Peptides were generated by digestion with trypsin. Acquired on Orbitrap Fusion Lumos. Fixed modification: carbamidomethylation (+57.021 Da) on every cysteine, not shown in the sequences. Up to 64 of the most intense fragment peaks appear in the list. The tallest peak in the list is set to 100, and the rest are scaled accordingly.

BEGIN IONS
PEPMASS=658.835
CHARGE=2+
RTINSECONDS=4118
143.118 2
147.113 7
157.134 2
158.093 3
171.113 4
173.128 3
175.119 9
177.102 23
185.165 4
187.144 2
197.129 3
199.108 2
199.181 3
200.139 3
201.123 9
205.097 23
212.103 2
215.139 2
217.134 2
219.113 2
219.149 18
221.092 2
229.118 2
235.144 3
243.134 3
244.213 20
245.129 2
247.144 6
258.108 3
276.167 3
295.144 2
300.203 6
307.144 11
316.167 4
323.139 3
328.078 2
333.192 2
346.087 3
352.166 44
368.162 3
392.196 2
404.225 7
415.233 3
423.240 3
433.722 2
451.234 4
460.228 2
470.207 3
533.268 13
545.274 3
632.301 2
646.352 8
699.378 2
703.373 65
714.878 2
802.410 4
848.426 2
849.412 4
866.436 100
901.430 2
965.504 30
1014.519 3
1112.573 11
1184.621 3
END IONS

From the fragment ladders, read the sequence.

Precursor record: m/z 658.835 | charge 2+ | neutral mass 1315.655 Da.

The y-ion series, read from the C-terminus, with a start of 19.018 (water plus a proton):
y1 175.119: +156.101 = R
y2 276.167: +101.048 = T
y3 404.225: +128.058 = Q
y4 533.268: +129.043 = E
y5 646.352: +113.084 = L/I
y6 703.373: +57.021 = G
y7 866.436: +163.063 = Y
y8 965.504: +99.068 = V
y9 1112.573: +147.069 = F
Subtract the last y ion from the whole peptide (MH+): 204.09 = a gap that could be F + G

From the N-terminus, the b series, with one proton (1.007) as its origin:
b2 205.097: +204.090 = a gap that could be F + G
b3 352.166: +147.069 = F
b4 451.234: +99.068 = V

Putting the steps together: (204.090 Da)FVYGLEQTR. This is not a full sequence. Mass does not tell L from I, so L stands for either.

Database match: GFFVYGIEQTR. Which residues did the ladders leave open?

- GF: calculated 204.090, observed 204.090
The whole peptide comes to 1315.656 Da, against 1315.655 measured.

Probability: 0.99
Assignments:
- 175.119: y_1+
- 276.167: y_2+
- 404.225: y_3+
- 533.268: y_4+
- 646.352: y_5+
- 703.373: y_6+
- 866.436: y_7+
- 433.722: y_7++
- 965.504: y_8+
- 1112.573: y_9+
- 205.097: b_2+
- 352.166: b_3+
- 451.234: b_4+
- 158.093: y_1-NH3+
- 848.426: y_7-H2O+
- 849.412: y_7-NH3+
- 177.102: a_2+
- 423.240: a_4+
- 143.118: int. GI-CO
- 171.113: int. GI
- 215.139: int. IE-CO
- 219.149: int. FV-CO
- 221.092: int. YG
- 243.134: int. IE
- 247.144: int. FV
- 258.108: int. EQ
- 295.144: int. FF